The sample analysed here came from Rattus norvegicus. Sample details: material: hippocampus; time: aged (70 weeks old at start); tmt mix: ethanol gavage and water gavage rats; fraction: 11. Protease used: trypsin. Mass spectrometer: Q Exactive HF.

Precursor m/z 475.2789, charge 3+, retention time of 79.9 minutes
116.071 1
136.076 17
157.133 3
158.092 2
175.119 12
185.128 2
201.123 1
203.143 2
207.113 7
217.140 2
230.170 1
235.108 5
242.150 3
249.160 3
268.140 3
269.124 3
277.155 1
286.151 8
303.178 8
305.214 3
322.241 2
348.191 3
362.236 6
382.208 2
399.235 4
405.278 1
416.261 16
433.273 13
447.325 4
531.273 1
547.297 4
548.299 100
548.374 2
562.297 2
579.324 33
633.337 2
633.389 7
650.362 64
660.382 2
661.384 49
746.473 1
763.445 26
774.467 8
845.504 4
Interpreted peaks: y1 +R (175.12); y2 +Q (303.18); y3 +L (416.26); y4 +Y (579.32); y5 +A (650.36); y6 +L (763.45); b1 +(tmtpro)-Q (433.27); b2 +D (548.30); b3 +L (661.38); b4 +L (774.47); b5 +A (845.50); y1-NH3 (158.09); y2-NH3 (286.15); y3-NH3 (399.24); y4-NH3 (562.30); y5-NH3 (633.34); b2-NH3 (531.27); a1 (405.28); a3 (633.39); a4 (746.47); internal LA-CO (157.13); internal LA (185.13); internal AY-CO (207.11); internal AY (235.11); internal LQ (242.15); internal YL-CO (249.16); internal YL (277.16); internal LAY (348.19); immonium Y (136.08); tag ion (305.21)
Best hit: (tmtpro)-QDLLAYLQR, very high
PTMs: a TMTpro tag on the N-terminus | Formula: C58[13C]7H107N15[15N]2O18 | Calculated mass: 1422.8156 Da | Mass error: -0.5 ppm | Backbone bonds with an ion: 8 of 8 | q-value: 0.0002 | Precursor neutral mass: 1422.815 Da | Order not fixed by the main ion series: none